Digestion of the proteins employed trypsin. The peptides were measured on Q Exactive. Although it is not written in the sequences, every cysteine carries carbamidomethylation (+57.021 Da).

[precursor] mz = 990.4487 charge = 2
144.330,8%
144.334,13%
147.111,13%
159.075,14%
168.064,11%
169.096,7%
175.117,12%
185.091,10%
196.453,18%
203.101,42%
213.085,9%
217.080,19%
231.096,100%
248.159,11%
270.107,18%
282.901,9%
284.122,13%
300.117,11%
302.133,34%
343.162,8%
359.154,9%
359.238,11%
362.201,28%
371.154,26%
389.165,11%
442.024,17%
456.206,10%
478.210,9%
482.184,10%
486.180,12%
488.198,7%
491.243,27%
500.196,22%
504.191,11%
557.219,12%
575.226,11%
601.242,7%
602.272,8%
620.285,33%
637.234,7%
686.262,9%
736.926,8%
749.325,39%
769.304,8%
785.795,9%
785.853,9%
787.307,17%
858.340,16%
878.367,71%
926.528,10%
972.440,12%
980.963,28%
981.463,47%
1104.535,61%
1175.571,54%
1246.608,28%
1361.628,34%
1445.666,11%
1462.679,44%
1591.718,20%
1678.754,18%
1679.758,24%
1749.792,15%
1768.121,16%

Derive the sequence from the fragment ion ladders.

With a charge of 2+, the precursor at m/z 990.4487 amounts to 1978.883 Da as a neutral molecule.

Reading from the C-terminal end, the y series starts at water plus a proton (19.018):
y1 147.111: +128.093 = K
y2 248.159: +101.048 = T
y3 362.201: +114.042 = N
y4 491.243: +129.042 = E
y5 620.285: +129.042 = E
y6 749.325: +129.040 = E
y7 878.367: +129.042 = E
y9 1104.535: +226.168 = perhaps L/I + L/I
y10 1175.571: +71.036 = A
y11 1246.608: +71.037 = A
y12 1361.628: +115.020 = D
y13 1462.679: +101.051 = T
y14 1591.718: +129.039 = E
y15 1678.754: +87.036 = S
y16 1749.792: +71.038 = A
Gap between the last y ion and the whole peptide (MH+): 230.10 = possibly E + T, or M + V

b ions, from the N-terminus, starting at a proton (1.007):
b2 231.096: +230.089 = possibly E + T
b3 302.133: +71.037 = A
b4 389.165: +87.032 = S

These steps get as far as (230.089 Da)ASETDAA(226.168 Da)EEEENTK, leaving the gaps open.

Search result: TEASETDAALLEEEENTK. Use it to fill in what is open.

230.089: TE, 230.090 by calculation
226.168: LL, 226.168 by calculation
Whole peptide: calculated 1978.885 Da, measured 1978.883.

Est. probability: 99%
What each peak is:
- y1+, 147.11
- internal-AS, 159.08
- a2+, 203.10
- b2-H2O+, 213.09
- internal-SE, 217.08
- b2+, 231.10
- y2+, 248.16
- b3-H2O+, 284.12
- b3+, 302.13
- internal-TDAA, 359.15
- y3+, 362.20
- b4-H2O+, 371.15
- b4+, 389.17
- y4+, 491.24
- b5-H2O+, 500.20
- b6-H2O+, 601.24
- y5-H2O+, 602.27
- y5+, 620.29
- y6+, 749.33
- b8-H2O+, 787.31
- b9-H2O+, 858.34
- y7+, 878.37
- y9+, 1104.54
- y10+, 1175.57
- y11+, 1246.61
- y12+, 1361.63
- y13-NH3+, 1445.67
- y13+, 1462.68
- y14+, 1591.72
- y15+, 1678.75
- y15+ 13C, 1679.76
- y16+, 1749.79